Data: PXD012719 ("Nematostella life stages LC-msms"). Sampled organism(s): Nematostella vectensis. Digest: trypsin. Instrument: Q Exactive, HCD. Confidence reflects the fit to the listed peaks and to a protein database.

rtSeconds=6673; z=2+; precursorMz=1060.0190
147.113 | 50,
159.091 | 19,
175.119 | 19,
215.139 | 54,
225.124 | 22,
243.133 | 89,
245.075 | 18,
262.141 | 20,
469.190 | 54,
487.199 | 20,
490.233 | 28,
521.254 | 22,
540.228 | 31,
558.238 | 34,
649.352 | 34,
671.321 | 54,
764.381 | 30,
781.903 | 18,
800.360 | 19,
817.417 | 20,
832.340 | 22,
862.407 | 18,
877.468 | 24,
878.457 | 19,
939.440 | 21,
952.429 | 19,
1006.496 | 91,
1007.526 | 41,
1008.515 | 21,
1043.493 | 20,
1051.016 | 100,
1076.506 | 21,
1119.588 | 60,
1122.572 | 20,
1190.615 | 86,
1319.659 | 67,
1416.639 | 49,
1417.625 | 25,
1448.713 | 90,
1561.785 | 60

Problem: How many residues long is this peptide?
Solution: 19 amino acid residues.

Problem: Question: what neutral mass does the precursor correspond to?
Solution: 2118.023 Da, where the mass equals 2 times (m/z − 1.00728).

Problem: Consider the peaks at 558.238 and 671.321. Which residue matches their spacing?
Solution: A difference of 113.083 is observed; it matches leucine or isoleucine (L/I), residue mass 113.084.

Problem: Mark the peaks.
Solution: y1 (147.113) | y2 (262.141) | y5 (521.254) | y6 (649.352) | y7 (764.381) | y8 (877.468) | y9 (1006.496) | y10 (1119.588) | y11 (1190.615) | y12 (1319.659) | y13 (1448.713) | y14 (1561.785) | b2 (243.133) | b4 (487.199) | b5 (558.238) | b6 (671.321) | b7 (800.360) | b2-18 (225.124) | b4-18 (469.190) | b5-18 (540.228) | a2 (215.139) | prec-18^2 (1051.016) | ED internal (245.075)

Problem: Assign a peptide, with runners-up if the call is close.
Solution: ELEDALEEAIELDKSTADK, 99%

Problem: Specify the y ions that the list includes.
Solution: y1, y2, y5, y6, y7, y8, y9, y10, y11, y12, y13 and y14.

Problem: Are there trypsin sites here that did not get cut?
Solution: The number of missed sites is 1: after K14.

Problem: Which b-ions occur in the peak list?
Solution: b2, b4, b5, b6 and b7.

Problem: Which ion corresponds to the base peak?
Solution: The ion observed at m/z 1051.016 is prec-18^2. It represents the whole peptide after loss of water.